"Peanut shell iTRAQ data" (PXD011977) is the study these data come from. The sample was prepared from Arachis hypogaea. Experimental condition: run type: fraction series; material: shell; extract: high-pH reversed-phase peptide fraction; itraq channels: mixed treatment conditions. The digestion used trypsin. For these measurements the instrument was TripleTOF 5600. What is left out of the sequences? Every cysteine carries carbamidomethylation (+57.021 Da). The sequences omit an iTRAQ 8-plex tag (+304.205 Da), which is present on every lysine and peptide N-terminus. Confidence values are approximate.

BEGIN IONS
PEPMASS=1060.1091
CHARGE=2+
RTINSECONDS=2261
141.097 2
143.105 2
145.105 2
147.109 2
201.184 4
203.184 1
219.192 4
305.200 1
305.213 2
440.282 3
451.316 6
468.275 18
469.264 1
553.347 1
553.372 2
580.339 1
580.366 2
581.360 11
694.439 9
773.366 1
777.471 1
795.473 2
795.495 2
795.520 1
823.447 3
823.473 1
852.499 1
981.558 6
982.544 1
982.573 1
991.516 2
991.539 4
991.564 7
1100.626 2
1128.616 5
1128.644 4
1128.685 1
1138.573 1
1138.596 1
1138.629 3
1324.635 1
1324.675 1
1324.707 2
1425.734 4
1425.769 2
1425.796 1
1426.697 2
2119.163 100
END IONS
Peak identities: 451.316 -> y1 +K, 580.366 -> y2 +E, 823.473 -> y4 +GW, 991.564 -> y6 +PA, 1138.629 -> y7 +F, 1324.675 -> y9 +GE, 1425.734 -> y10 +T, 468.275 -> b1 +Y, 581.360 -> b2 +I, 694.439 -> b3 +I, 795.495 -> b4 +T, 852.499 -> b5 +G, 981.558 -> b6 +E, 1128.616 -> b7 +F, 777.471 -> b4-H2O, 440.282 -> a1, 553.372 -> a2, 1100.626 -> a7, 2119.163 -> prec, 305.213 -> cleaved tag
Best candidate: YIITGEFPAGWEK, 0.99
Elemental formula: C87[13C]14H151N21[15N]2O26
Calculated monoisotopic mass: 2118.1611 Da
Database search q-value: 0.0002
Precursor neutral mass: 2118.204 Da
Order taken from the database: P8-A9, G10-W11